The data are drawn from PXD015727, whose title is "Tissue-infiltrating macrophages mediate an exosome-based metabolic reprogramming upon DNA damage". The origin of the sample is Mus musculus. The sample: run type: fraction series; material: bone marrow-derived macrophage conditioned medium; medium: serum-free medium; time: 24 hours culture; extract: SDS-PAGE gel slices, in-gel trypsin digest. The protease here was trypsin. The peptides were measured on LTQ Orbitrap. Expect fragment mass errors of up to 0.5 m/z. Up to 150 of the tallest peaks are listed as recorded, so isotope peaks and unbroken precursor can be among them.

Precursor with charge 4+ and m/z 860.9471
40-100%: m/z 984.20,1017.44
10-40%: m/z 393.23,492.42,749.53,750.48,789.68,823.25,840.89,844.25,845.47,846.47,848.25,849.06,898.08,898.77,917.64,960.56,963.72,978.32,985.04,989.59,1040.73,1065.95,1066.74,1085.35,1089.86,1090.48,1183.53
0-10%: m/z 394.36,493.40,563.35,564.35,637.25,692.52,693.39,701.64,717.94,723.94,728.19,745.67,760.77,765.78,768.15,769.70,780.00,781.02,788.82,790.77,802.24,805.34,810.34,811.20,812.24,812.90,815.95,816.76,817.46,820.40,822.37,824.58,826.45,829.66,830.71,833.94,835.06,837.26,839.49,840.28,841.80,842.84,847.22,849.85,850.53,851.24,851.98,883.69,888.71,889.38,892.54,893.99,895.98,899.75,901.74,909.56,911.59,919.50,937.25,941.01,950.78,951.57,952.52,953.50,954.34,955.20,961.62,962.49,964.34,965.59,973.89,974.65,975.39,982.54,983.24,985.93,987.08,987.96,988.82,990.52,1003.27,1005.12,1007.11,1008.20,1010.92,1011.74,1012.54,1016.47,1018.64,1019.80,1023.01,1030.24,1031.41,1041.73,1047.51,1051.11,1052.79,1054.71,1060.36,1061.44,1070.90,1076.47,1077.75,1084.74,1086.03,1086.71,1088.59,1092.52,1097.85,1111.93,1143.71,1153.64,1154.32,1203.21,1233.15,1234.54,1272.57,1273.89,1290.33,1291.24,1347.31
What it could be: {"DSAGQKGTGKWTAISALEYGM(ox)PVTLIGEAVFAR": "confident"}
Chemical formula: C153H242N40O48S | Precursor mass error: +4.3 ppm | Matched intensity: 22% | Protein match: 6-phosphogluconate dehydrogenase, decarboxylating (Pgd, Q9DCD0) | Location: 256-288 | Species: Mus musculus | Measured neutral mass: 3439.759 Da | Order not fixed by the main ion series: D1-E18, Y19-M21, P22-V23, T24-L25, F31-A32
Explained peaks: 984.20 (b29+++); 749.53 (y7); 960.56 (b28+++); 1089.86 (b32+++); 1085.35 (b21++); 845.47 (y8-NH3); 393.23 (y3); 750.48 (y7 iso1); 492.42 (y4); 1183.53 (b23++); 1011.74 (b20++ or y19-H2O++); 1290.33 (b25++); 901.74 (b18++); 563.35 (y5); 692.52 (y6); 693.39 (y6 iso1); 394.36 (y3 iso1); 493.40 (y4 iso1); 564.35 (y5 iso1)